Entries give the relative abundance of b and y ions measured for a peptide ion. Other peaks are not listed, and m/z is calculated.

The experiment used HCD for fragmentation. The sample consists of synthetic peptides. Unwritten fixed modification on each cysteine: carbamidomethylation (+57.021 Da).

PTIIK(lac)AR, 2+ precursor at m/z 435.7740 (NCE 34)
175.119	36	y1
199.108	27	b2
246.156	6	y2
312.192	3	b3
313.200	1	b5(2+)
446.272	25	y3
559.356	63	y4
672.440	84	y5
773.488	100	y6

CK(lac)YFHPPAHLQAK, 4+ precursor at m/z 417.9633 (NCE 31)
147.113	49	y1
218.150	24	y2
230.150	9	y4(2+)
287.836	27	y8(3+)
298.679	16	y5(2+)
333.523	6	y9(3+)
334.198	10	y6(2+)
346.208	10	y3
361.154	14	b2
382.724	29	y7(2+)
431.251	100	y8(2+)
436.900	19	y11(3+)
459.293	21	y4
499.780	12	y9(2+)
503.605	4	y12(3+)
596.352	12	y5
654.846	2	y11(2+)
667.389	8	y6
764.441	28	y7
861.494	8	y8

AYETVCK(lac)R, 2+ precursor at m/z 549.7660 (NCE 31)
175.119	32	y1
235.108	100	b2
317.671	2	y4(2+)
364.150	14	b3
375.235	11	y2
432.716	1	y6(2+)
465.198	7	b4
864.424	1	y6

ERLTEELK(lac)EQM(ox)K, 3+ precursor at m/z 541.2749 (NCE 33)
147.113	26	y1
286.151	6	b2
294.148	19	y2
315.166	6	b5(2+)
376.186	8	y5(2+)
379.688	5	b6(2+)
399.235	6	b3
422.207	9	y3
432.728	6	y6(2+)
500.283	18	b4
551.249	38	y4
629.325	43	b5
751.365	48	y5
758.368	100	b6
864.450	12	y6
871.452	25	b7
1071.568	5	b8